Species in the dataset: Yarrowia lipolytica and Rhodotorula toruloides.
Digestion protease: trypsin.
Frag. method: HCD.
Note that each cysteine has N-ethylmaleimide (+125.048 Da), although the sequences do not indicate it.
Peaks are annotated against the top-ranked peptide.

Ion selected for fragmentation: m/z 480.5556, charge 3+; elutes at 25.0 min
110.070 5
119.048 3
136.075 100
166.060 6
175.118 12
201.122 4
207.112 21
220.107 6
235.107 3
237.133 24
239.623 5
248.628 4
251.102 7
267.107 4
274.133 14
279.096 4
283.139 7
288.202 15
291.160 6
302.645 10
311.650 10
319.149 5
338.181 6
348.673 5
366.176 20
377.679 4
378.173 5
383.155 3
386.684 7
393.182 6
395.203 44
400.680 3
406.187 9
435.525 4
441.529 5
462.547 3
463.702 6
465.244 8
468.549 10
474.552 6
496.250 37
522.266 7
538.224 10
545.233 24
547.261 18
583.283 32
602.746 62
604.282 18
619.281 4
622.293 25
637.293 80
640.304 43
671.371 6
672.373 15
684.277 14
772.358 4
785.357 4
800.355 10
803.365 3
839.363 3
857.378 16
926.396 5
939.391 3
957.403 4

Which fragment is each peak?
136.075 → immonium Y
637.293 → b6
395.203 → y3
640.304 → y6
496.250 → y4
583.283 → y5
622.293 → y6-H2O
237.133 → b2
366.176 → b3
857.378 → b8
175.118 → y1
800.355 → b7
311.650 → y6-H2O++
465.244 → b4
522.266 → b5
251.102 → internal DY-CO
283.139 → y5-H2O++
338.181 → y2
474.552 → p-H2O+++
393.182 → y7-H2O++
463.702 → b9-H2O++
319.149 → b6++
926.396 → b9-H2O
110.070 → immonium H
378.173 → y3-NH3
239.623 → y4-H2O++
785.357 → y7-H2O
619.281 → b6-H2O
267.107 → internal HE
248.628 → y4++
772.358 → a7
279.096 → internal DY
957.403 → y9-H2O
400.680 → b7++
803.365 → y7
839.363 → b8-H2O

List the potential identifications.
VHEVGDYGSTGYR (almost certain, 99%)

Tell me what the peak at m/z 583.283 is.
The identity of the m/z 583.283 peak is y5: the last 5 residues (STGYR), charge 1+.

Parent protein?
phenylalanine--tRNA ligase (Rt10032_c01g0063, A0A511K7R0, Rhodotorula toruloides), residues 327 to 339 (shared; other genes: 2).

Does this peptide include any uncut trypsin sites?
No, none.

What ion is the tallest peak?
For m/z 136.075, the assignment is immonium Y: the immonium ion of tyrosine.